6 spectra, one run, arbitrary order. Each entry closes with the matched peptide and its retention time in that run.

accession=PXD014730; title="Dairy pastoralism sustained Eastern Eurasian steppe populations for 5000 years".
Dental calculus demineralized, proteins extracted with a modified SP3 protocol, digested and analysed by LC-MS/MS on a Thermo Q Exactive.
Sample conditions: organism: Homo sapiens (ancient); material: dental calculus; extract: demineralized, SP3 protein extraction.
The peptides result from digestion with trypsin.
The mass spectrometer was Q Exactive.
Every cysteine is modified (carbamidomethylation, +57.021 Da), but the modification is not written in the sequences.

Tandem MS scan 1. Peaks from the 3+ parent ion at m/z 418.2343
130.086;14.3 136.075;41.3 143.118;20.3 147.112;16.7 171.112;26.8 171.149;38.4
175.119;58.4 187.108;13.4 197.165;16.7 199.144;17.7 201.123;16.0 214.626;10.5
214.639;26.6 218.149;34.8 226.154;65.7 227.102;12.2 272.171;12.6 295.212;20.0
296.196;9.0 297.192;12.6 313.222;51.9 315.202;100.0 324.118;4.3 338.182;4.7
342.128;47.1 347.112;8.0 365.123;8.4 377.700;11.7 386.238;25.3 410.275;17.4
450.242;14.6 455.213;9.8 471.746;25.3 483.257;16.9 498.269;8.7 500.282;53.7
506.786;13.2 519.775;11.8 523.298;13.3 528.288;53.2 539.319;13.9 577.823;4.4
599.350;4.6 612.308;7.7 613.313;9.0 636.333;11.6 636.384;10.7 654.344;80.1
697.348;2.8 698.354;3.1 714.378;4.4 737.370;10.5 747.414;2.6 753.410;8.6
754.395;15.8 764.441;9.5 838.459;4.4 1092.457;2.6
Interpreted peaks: 315.202 y_3, 654.344 b_6, 500.282 y_5, 313.222 b_3, 342.128 internal PED, 218.149 y_2, 386.238 y_4, 295.212 b_3-H2O, 410.275 b_4, 483.257 y_5-NH3, 201.123 y_2-NH3, 539.319 b_5, 297.192 y_3-H2O, 636.333 b_6-H2O, 455.213 internal LPED, 296.196 b_3-NH3, 753.410 b_7, 599.350 y_6, 714.378 y_7, 324.118 internal PED-H2O, 697.348 y_7-NH3
Ranking:
#1 KALPEDVNAPKA, probability 0.99
Eluted at 32.6 min

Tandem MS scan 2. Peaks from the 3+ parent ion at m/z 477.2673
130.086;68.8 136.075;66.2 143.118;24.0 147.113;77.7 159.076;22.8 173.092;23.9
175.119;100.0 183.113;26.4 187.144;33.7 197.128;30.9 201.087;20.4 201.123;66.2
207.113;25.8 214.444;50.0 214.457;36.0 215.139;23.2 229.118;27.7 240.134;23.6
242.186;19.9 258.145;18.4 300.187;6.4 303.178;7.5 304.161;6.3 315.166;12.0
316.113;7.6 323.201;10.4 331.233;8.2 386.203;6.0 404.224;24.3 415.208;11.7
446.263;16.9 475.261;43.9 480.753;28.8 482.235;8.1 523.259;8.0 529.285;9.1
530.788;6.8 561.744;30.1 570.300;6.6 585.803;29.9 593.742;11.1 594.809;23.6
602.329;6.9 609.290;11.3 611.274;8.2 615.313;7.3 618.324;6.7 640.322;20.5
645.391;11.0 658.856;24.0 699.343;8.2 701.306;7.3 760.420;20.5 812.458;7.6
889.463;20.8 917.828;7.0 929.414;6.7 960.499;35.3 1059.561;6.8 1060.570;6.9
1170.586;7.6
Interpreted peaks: 147.113 y_1, 130.086 y_1-NH3, 960.499 y_9, 585.803 b_11(2+), 480.753 y_9(2+), 658.856 y_12(2+), 594.809 y_11(2+), 889.463 y_8, 760.420 y_7, 242.186 b_2, 446.263 y_4, 315.166 internal DAK, 645.391 y_6, 323.201 y_6(2+), 331.233 y_3, 316.113 internal AED, 1060.570 y_10+i, 1059.561 y_10, 386.203 internal AKDA
Ranking:
#1 IKEVAEDAKDAIK, probability 0.99
Eluted at 31.3 min

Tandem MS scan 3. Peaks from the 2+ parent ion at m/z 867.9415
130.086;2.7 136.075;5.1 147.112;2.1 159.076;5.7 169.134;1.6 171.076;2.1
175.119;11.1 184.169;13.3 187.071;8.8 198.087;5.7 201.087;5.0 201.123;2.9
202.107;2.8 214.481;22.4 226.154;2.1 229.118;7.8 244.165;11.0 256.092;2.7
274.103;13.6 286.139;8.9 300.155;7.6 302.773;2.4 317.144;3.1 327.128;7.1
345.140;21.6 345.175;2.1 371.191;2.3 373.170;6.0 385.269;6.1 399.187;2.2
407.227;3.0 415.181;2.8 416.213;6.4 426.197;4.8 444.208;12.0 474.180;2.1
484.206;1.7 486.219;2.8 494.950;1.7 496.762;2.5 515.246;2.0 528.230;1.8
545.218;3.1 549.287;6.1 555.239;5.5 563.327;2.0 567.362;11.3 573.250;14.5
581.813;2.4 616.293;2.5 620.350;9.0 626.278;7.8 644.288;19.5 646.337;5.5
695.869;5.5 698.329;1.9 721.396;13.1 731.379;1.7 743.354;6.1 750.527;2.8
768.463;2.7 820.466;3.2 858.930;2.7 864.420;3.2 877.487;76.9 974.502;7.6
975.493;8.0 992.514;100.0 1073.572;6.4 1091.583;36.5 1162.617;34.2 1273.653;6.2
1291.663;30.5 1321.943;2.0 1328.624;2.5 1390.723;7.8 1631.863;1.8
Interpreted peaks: 992.514 y_9, 877.487 y_8, 1091.583 y_10, 1162.617 y_11, 1291.663 y_12, 345.140 b_4, 644.288 b_7, 573.250 b_6, 274.103 internal SGE, 721.396 y_6, 444.208 b_5, 244.165 y_2, 620.350 y_5, 286.139 internal GEV, 187.071 internal GE, 975.493 y_9-NH3, 626.278 b_7-H2O, 1390.723 y_13, 229.118 internal EV, 300.155 internal VEA, 974.502 y_9-H2O, 327.128 b_4-H2O, 416.213 a_5, 1073.572 y_10-H2O, 1273.653 y_12-H2O, 743.354 b_8, 373.170 internal SGEV, 159.076 b_2, 198.087 b_3-H2O, 555.239 b_6-H2O, 695.869 y_13(2+), 646.337 y_12(2+), 136.075 imm. Y, 201.087 internal EA, 426.197 b_5-H2O, 820.466 y_7, 317.144 a_4, 407.227 y_3, 201.123 internal VT, 415.181 internal GEVE, 858.930 p-H2O(2+), 256.092 internal SGE-H2O, 130.086 y_1-NH3, 616.293 a_7, 496.762 y_9(2+), 581.813 y_11(2+), 371.191 internal VDGV, 147.112 y_1, 226.154 y_2-H2O, 563.327 y_4
Ranking:
#1 ASGEVEAVDGVTGRYPK, probability 0.99
Eluted at 36.9 min

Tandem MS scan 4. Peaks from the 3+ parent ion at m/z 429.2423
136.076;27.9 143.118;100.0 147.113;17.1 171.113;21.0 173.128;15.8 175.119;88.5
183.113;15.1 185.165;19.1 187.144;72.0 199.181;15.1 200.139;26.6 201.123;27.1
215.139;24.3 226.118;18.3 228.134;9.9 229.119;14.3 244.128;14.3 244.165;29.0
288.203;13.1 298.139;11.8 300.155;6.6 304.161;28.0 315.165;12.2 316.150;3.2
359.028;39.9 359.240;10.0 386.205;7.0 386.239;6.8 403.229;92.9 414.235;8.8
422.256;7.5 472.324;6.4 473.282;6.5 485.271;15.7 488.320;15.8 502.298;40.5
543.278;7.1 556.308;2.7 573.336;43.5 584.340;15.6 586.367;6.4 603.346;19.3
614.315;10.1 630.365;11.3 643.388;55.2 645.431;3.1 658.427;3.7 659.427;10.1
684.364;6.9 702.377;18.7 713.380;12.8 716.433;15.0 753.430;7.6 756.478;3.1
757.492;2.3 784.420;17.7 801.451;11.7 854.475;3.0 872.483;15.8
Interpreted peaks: 143.118 a_2, 403.229 y_3, 175.119 y_1, 573.336 y_5, 502.298 y_4, 304.161 y_2, 201.123 internal ID-CO, 200.139 internal KA, 171.113 b_2, 702.377 y_6, 784.420 b_8, 872.483 y_8, 485.271 b_5, 584.340 b_6, 229.119 internal ID, 244.128 internal DK, 713.380 b_7, 315.165 internal DKA, 801.451 y_7, 414.235 b_4, 386.205 y_3-NH3, 684.364 y_6-H2O, 386.239 a_4, 300.155 internal AVE, 854.475 y_8-H2O, 556.308 b_11(2+)
Ranking:
#1 GIDKAVEAVVER, probability 0.99
Eluted at 52.5 min

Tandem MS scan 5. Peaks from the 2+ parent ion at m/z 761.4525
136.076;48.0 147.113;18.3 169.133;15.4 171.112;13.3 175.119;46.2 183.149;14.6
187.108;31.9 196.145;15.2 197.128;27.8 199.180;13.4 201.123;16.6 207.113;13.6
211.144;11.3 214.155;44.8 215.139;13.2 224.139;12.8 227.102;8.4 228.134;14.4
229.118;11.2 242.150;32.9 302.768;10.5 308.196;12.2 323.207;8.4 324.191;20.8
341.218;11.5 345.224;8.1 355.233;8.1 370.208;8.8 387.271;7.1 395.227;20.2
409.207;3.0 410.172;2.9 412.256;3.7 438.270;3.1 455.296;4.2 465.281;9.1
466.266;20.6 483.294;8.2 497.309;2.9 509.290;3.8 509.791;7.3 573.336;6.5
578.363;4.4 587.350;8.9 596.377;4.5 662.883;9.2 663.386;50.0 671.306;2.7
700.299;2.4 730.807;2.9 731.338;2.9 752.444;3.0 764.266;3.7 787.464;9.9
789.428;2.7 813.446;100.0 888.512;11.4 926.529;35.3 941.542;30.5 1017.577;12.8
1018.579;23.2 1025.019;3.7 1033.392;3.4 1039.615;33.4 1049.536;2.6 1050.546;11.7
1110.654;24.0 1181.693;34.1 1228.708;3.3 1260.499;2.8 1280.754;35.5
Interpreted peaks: 813.446 y_7, 175.119 y_1, 214.155 a_2, 1280.754 y_12, 926.529 y_8, 1181.693 y_11, 1039.615 y_9, 242.150 b_2, 1110.654 y_10, 324.191 b_3-NH3, 466.266 b_5-NH3, 395.227 b_4-NH3, 183.149 internal LP-CO, 171.112 internal VA, 224.139 b_2-H2O, 341.218 b_3, 211.144 internal LP, 465.281 b_5-H2O, 587.350 y_5, 323.207 b_3-H2O, 227.102 internal PE, 483.294 b_5, 355.233 internal IVAA, 387.271 y_3, 596.377 b_6, 578.363 b_6-H2O, 455.296 a_5, 412.256 b_4, 752.444 p-H2O(2+)
Ranking:
#1 QIVAALLPEAELVR, probability 0.99
Eluted at 82.2 min

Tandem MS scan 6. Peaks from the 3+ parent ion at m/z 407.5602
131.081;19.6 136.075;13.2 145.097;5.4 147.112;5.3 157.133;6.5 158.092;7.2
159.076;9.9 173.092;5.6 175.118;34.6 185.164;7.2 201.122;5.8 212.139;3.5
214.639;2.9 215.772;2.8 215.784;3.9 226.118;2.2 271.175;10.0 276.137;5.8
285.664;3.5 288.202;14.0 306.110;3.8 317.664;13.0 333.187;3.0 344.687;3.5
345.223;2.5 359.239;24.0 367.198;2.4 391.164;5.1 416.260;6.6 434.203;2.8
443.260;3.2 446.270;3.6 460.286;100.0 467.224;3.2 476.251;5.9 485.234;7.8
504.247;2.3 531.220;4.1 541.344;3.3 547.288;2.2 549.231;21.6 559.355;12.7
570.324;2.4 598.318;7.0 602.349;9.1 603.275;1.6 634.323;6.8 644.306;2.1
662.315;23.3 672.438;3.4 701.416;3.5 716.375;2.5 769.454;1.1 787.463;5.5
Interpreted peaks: 460.286 y_4, 175.118 y_1, 359.239 y_3, 662.315 b_6, 549.231 b_5, 131.081 a_2, 288.202 y_2, 559.355 y_5, 271.175 y_2-NH3, 159.076 b_2, 485.234 b_5-CH4SO, 158.092 y_1-NH3, 598.318 b_6-CH4SO, 634.323 a_6, 276.137 internal M[Oxidation]K, 201.122 internal VT, 173.092 internal TA, 787.463 y_7, 145.097 internal TA-CO, 391.164 internal M[Oxidation]KD, 531.220 b_5-H2O, 306.110 b_3, 672.438 y_6, 541.344 y_5-H2O, 443.260 y_4-NH3, 434.203 b_4, 504.247 internal M[Oxidation]KDI, 644.306 b_6-H2O, 769.454 y_7-H2O
Ranking:
#1 SAM[Oxidation]KDIVTAIR, probability 0.99
Eluted at 38.1 min